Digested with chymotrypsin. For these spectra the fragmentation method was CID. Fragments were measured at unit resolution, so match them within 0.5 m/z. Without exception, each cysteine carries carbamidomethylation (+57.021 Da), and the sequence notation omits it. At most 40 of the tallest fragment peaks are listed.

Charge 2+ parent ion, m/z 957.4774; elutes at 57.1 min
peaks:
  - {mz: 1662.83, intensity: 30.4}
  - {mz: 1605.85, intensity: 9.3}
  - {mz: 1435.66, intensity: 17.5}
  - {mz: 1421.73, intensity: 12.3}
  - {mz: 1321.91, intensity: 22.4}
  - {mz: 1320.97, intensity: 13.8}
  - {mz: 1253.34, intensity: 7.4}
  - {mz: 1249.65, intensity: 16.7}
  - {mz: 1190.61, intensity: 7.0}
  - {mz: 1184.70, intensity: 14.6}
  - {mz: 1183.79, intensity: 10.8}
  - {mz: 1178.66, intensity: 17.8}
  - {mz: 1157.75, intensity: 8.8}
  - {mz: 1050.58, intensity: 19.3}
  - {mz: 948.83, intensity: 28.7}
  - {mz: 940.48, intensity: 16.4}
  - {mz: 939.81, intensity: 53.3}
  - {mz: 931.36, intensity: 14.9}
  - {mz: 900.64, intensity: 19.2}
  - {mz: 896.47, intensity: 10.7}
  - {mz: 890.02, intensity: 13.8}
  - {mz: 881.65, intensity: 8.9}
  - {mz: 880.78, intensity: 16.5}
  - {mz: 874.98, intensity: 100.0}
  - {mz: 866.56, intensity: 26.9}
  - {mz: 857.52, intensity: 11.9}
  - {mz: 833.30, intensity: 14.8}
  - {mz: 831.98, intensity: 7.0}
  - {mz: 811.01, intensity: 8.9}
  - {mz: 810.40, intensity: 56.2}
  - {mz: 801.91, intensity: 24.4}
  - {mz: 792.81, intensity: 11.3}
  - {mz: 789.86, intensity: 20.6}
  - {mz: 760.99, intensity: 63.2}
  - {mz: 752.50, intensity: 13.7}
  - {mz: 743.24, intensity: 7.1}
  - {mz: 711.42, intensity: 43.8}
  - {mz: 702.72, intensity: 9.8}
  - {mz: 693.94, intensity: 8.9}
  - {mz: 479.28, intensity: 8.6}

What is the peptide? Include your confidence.
NHGGITGSRGLQAGDVVEF
Match confidence: 99%

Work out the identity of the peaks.
1190.61 [y11]; 1435.66 [y14]; 1605.85 [y16]; 1662.83 [y17]; 831.98 [y17^2]; 900.64 [y18^2]; 479.28 [b5]; 1050.58 [b11]; 1178.66 [b12]; 1249.65 [b13]; 1421.73 [b15]; 711.42 [b15^2]; 760.99 [b16^2]; 810.40 [b17^2]; 874.98 [b18^2]; 948.83 [precursor-H2O^2]

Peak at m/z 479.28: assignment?
Identity of m/z 479.28: b5 - the first 5 residues (NHGGI), charge 1+.

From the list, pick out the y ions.
y11, y14, y16, y17 and y18.

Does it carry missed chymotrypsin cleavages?
The sequence shows 1: after L11.